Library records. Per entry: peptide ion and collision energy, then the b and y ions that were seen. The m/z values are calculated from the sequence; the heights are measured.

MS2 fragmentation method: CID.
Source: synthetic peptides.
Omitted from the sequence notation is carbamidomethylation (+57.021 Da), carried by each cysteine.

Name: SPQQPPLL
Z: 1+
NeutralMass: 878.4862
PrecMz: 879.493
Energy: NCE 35
MZ: [342.239, 439.292, 441.209, 538.262, 567.350, 695.409, 748.399]
rel: [5, 100, 9, 3, 4, 5, 15]
assignment: ["y3", "y4", "b4", "b5", "y5", "y6", "b7"]

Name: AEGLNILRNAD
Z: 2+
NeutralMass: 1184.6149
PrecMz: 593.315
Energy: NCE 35
MZ: [201.087, 205.082, 258.108, 319.125, 371.193, 434.256, 475.226, 485.235, 491.277, 493.275, 526.796, 557.796, 588.310, 598.320, 701.394, 711.404, 815.437, 867.505, 928.521, 981.548, 985.543]
rel: [4, 2, 6, 4, 6, 2, 33, 9, 18, 5, 100, 2, 6, 6, 12, 10, 31, 20, 2, 7, 16]
assignment: ["b2", "y2", "b3", "y3", "b4", "b8 2+", "y4", "b5", "b9 2+", "y9 2+", "b10 2+", "y10 2+", "y5", "b6", "y6", "b7", "y7", "b8", "y8", "b9", "y9"]

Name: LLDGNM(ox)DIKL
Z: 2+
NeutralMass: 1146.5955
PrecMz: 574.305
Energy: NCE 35
MZ: [227.175, 260.197, 342.202, 373.281, 399.224, 461.221, 488.308, 508.758, 513.267, 517.763, 635.343, 660.302, 749.386, 775.329, 806.408, 888.413, 921.435, 1016.508, 1034.519]
rel: [24, 32, 10, 17, 2, 11, 6, 49, 3, 21, 3, 3, 3, 22, 15, 55, 100, 8, 4]
assignment: ["b2", "y2", "b3", "y3", "b4", "y8 2+", "y4", "b9 2+", "b5", "y9 2+", "y5", "b6", "y6", "b7", "y7", "b8", "y8", "b9", "y9"]

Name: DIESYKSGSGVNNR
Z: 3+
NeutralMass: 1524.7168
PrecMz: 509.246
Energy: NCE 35
MZ: [202.106, 229.118, 323.667, 358.161, 395.694, 403.205, 440.706, 445.193, 459.741, 484.222, 502.273, 541.273, 559.295, 562.267, 584.789, 608.256, 646.327, 649.310, 790.380]
rel: [3, 17, 1, 6, 2, 8, 1, 6, 5, 3, 1, 6, 4, 6, 28, 2, 2, 100, 1]
assignment: ["y3 2+", "b2", "y6 2+", "b3", "y8 2+", "y3", "b8 2+", "b4", "y9 2+", "b9 2+", "y4", "y10 2+", "y5", "b11 2+", "y11 2+", "b5", "y6", "y12 2+", "y8"]

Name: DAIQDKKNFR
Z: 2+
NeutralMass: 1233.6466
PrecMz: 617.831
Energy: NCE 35
MZ: [175.119, 187.071, 300.155, 322.187, 346.714, 404.227, 428.214, 436.230, 468.257, 524.799, 543.241, 560.317, 564.325, 671.336, 692.420, 799.431, 807.447, 913.474, 935.506, 1048.590, 1060.542]
rel: [2, 3, 8, 8, 4, 2, 4, 23, 15, 45, 14, 100, 36, 2, 54, 5, 36, 3, 29, 1, 4]
assignment: ["y1", "b2", "b3", "y2", "y5 2+", "y6 2+", "b4", "y3", "y7 2+", "y8 2+", "b5", "y9 2+", "y4", "b6", "y5", "b7", "y6", "b8", "y7", "y8", "b9"]

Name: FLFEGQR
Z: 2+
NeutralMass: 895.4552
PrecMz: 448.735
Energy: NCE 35
MZ: [175.119, 261.160, 318.659, 360.199, 375.201, 408.228, 489.242, 537.271, 636.310, 722.351, 749.394]
rel: [1, 30, 6, 11, 2, 6, 15, 4, 100, 1, 3]
assignment: ["y1", "b2", "y5 2+", "y3", "y6 2+", "b3", "y4", "b4", "y5", "b6", "y6"]

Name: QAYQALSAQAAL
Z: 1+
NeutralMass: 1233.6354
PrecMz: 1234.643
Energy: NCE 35
MZ: [560.304, 562.262, 673.388, 675.346, 744.425, 762.378, 833.415, 872.484, 961.474, 1032.511, 1035.547, 1103.548]
rel: [2, 3, 4, 10, 7, 8, 25, 4, 33, 70, 4, 100]
assignment: ["y6", "b5", "y7", "b6", "y8", "b7", "b8", "y9", "b9", "b10", "y10", "b11"]

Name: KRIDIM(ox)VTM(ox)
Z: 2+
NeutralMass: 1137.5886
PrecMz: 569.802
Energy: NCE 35
MZ: [166.053, 267.101, 285.203, 366.169, 387.221, 398.287, 436.755, 487.279, 505.754, 513.205, 626.289, 773.434, 854.400, 872.502, 973.550, 1010.501]
rel: [21, 71, 8, 12, 8, 4, 29, 96, 29, 79, 54, 33, 8, 100, 50, 4]
assignment: ["y1", "y2", "b2", "y3", "b6 2+", "b3", "b7 2+", "b8 2+", "y8 2+", "y4", "y5", "b6", "y7", "b7", "b8", "y8"]

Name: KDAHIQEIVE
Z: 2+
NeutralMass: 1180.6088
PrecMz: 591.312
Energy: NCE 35
MZ: [247.129, 411.709, 452.225, 468.251, 489.255, 517.785, 565.309, 617.314, 693.368, 730.398, 822.410, 867.457, 935.495, 938.494, 1034.563]
rel: [9, 3, 4, 35, 2, 100, 9, 4, 5, 2, 5, 2, 24, 1, 7]
assignment: ["y2", "b7 2+", "b4", "b8 2+", "y4", "b9 2+", "b5", "y5", "b6", "y6", "b7", "y7", "b8", "y8", "b9"]